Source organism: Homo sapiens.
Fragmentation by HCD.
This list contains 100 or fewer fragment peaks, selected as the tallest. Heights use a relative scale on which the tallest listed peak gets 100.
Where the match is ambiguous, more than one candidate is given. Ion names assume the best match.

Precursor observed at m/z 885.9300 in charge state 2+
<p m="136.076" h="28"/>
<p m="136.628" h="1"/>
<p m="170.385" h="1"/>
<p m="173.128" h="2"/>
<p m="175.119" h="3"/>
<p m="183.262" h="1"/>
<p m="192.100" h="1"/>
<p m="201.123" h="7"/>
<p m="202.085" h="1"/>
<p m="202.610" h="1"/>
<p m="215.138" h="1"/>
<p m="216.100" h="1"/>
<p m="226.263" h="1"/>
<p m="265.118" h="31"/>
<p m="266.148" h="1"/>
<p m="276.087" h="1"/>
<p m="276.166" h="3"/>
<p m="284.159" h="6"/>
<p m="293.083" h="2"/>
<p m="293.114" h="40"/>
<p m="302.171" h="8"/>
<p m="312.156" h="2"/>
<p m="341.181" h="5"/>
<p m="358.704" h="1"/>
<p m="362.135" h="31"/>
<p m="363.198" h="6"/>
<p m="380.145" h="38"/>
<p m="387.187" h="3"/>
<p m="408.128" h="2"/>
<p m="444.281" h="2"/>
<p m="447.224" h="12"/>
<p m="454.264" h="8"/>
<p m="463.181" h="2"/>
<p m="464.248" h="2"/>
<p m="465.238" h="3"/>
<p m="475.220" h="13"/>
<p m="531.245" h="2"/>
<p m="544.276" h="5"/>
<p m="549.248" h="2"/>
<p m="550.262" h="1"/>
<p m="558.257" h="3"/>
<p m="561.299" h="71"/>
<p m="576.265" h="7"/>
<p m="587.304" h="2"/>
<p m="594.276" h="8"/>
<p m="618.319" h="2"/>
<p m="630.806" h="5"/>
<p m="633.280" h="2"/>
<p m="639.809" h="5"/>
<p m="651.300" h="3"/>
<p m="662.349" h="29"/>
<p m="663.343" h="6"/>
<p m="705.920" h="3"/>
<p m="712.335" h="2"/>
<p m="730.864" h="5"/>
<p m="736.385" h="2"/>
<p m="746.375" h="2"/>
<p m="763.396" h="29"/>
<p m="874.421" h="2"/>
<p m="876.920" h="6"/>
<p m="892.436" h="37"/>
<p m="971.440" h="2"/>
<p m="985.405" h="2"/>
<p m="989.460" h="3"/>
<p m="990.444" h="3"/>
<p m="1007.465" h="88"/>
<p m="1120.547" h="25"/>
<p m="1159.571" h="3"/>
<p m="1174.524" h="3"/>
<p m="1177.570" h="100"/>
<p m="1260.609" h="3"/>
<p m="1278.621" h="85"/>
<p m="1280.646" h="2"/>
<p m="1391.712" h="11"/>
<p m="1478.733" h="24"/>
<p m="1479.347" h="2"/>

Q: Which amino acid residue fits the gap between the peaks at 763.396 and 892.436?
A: Here the gap is 129.040, a match for glutamate (E) with its residue mass of 129.043.

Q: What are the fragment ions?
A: [(175.119, "y1 +R"), (276.166, "y2 +T"), (363.198, "y3 +S"), (464.248, "y4 +T"), (561.299, "y5 +P"), (662.349, "y6 +T"), (763.396, "y7 +T"), (892.436, "y8 +E"), (1007.465, "y9 +D"), (1120.547, "y10 +L"), (1177.570, "y11 +G"), (1278.621, "y12 +T"), (639.809, "y12^2"), (1391.712, "y13 +L"), (1478.733, "y14 +S"), (293.114, "b2 +YE"), (380.145, "b3 +S"), (594.276, "b5 +LT"), (651.300, "b6 +G"), (447.224, "y4-17"), (544.276, "y5-17"), (874.421, "y8-18"), (989.460, "y9-18"), (1159.571, "y11-18"), (1260.609, "y12-18"), (630.806, "y12-18^2"), (730.864, "y14-18^2"), (362.135, "b3-18"), (475.220, "b4-18"), (576.265, "b5-18"), (746.375, "b7-18"), (990.444, "b9-18"), (265.118, "a2"), (876.920, "precursor-18^2"), (173.128, "internal-SL-28"), (201.123, "internal-SL"), (215.138, "internal-LT"), (284.159, "internal-SLT-18"), (302.171, "internal-SLT"), (387.187, "internal-TGLD"), (136.076, "imm(Y)")]

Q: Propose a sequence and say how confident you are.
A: YESLTGLDETTPTSTR
Chance of being right: 90%

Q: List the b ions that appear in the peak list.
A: b2, b3, b5 and b6.

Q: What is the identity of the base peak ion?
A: m/z 1177.570, ion y11, the last 11 residues (GLDETTPTSTR), charge 1+.

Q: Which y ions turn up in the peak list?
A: y1, y2, y3, y4, y5, y6, y7, y8, y9, y10, y11, y12, y13 and y14.

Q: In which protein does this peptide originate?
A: Transmembrane protein 51 (TMEM51, Q9NW97), residues 161 to 176.